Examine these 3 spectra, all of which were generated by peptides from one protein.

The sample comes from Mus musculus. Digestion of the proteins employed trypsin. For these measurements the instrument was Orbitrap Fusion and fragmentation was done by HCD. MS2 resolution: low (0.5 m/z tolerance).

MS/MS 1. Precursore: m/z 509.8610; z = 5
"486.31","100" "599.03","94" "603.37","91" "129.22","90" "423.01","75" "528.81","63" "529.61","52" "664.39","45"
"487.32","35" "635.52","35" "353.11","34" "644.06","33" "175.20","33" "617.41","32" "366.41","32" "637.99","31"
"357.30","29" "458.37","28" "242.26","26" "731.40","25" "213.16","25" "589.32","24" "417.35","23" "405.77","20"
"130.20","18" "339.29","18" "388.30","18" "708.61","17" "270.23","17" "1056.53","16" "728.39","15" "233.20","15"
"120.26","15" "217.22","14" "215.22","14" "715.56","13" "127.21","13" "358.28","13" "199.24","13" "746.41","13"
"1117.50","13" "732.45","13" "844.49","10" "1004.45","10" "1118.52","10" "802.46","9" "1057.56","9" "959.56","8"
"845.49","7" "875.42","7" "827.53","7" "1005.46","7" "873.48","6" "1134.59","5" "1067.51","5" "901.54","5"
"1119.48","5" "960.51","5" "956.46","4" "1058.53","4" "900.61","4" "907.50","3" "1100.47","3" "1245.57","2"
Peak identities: 175.20 (y1) | 417.35 (y3) | 603.37 (y5) | 731.40 (y6) | 366.41 (y6²⁺) | 844.49 (y7) | 423.01 (y7²⁺) | 959.56 (y8) | 1056.53 (y9) | 528.81 (y9²⁺) | 900.61 (y15²⁺) | 644.06 (y16³⁺) | 270.23 (b2) | 357.30 (b3) | 486.31 (b4) | 617.41 (b5) | 746.41 (b6) | 875.42 (b7) | 1004.45 (b8) | 1117.50 (b9) | 1245.57 (b10) | 339.29 (b3-H2O) | 728.39 (b6-H2O) | 1100.47 (b9-NH3) | 129.22 (a1) | 242.26 (a2) | 458.37 (a4) | 487.32 (b4 isotope) | 732.45 (y6 isotope) | 845.49 (y7 isotope) | 960.51 (y8 isotope) | 1005.46 (b8 isotope) | 1057.56 (y9 isotope) | 1118.52 (b9 isotope)
Ranking:
#1 RISEMEEELKMLPDLKADNQR | 99%

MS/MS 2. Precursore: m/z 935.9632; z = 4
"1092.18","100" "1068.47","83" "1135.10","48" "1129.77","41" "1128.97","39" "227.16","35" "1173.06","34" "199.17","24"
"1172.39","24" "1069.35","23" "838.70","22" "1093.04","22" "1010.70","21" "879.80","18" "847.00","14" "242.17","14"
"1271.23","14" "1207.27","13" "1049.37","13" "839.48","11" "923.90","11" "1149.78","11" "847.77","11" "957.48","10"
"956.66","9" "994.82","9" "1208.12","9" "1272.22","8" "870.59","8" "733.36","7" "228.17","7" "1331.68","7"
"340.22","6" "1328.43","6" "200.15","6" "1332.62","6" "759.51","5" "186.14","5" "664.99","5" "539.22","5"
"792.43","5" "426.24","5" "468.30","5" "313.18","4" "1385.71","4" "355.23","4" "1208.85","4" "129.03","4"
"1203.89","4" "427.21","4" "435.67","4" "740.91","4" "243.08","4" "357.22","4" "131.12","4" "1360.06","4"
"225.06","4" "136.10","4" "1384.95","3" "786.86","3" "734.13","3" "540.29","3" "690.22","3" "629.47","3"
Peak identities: 792.43 (y7) | 629.47 (y11²⁺) | 733.36 (y13²⁺) | 838.70 (y15²⁺) | 1010.70 (y18²⁺) | 1149.78 (y20²⁺) | 1271.23 (y22²⁺) | 1384.95 (y24²⁺) | 994.82 (y26³⁺) | 1049.37 (y27³⁺) | 1092.18 (y29³⁺) | 1172.39 (y31³⁺) | 227.16 (b2) | 340.22 (b3) | 468.30 (b4) | 539.22 (b5) | 759.51 (b7) | 1129.77 (b20-H2O²⁺) | 199.17 (a2) | 956.66 (y25³⁺ or b9-NH3) | 1068.47 (y19²⁺ or y28³⁺) | 1207.27 (y21²⁺ or b21²⁺) | 136.10 (Y immonium)
Ranking:
#1 LLIQAGYDVNIKDYDGWTPLHAAAHWGKEEACR | 99%

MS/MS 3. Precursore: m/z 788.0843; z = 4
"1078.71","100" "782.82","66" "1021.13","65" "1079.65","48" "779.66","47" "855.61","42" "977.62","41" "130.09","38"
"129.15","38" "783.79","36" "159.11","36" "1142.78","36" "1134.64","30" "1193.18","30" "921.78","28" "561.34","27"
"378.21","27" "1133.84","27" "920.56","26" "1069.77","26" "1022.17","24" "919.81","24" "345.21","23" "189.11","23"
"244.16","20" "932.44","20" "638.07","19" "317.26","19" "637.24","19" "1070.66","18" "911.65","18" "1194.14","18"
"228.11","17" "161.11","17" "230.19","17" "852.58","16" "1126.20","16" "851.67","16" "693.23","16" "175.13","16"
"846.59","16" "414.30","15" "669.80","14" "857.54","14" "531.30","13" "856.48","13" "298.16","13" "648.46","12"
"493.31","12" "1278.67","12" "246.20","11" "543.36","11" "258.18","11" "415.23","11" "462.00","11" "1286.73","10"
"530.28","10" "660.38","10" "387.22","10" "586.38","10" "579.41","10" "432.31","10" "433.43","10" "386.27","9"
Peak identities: 378.21 (y4) | 493.31 (y5) | 669.80 (y12²⁺) | 855.61 (y15²⁺) | 919.81 (y16²⁺) | 977.62 (y17²⁺) | 1021.13 (y18²⁺) | 1078.71 (y19²⁺) | 1142.78 (y20²⁺) | 1193.18 (y21²⁺) | 189.11 (b2) | 246.20 (b3) | 345.21 (b4) | 432.31 (b5) | 579.41 (b6) | 129.15 (y1-H2O) | 130.09 (y1-NH3) | 228.11 (b3-H2O) | 414.30 (b5-H2O) | 561.34 (b6-H2O) | 161.11 (a2 or y3²⁺) | 159.11 (W immonium)
Ranking:
#1 STGVSFWTQDSDENEQERQSDTEDGSSK | 99%

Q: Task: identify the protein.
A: Protein phosphatase 1 regulatory subunit 12A (Ppp1r12a, Q9DBR7).

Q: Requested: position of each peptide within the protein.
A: LLIQAGYDVNIKDYDGWTPLHAAAHWGKEEACR (217-249), STGVSFWTQDSDENEQERQSDTEDGSSK (851-878), RISEMEEELKMLPDLKADNQR (992-1012).

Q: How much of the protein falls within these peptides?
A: Coverage by residue: 82 of 1029 (8%).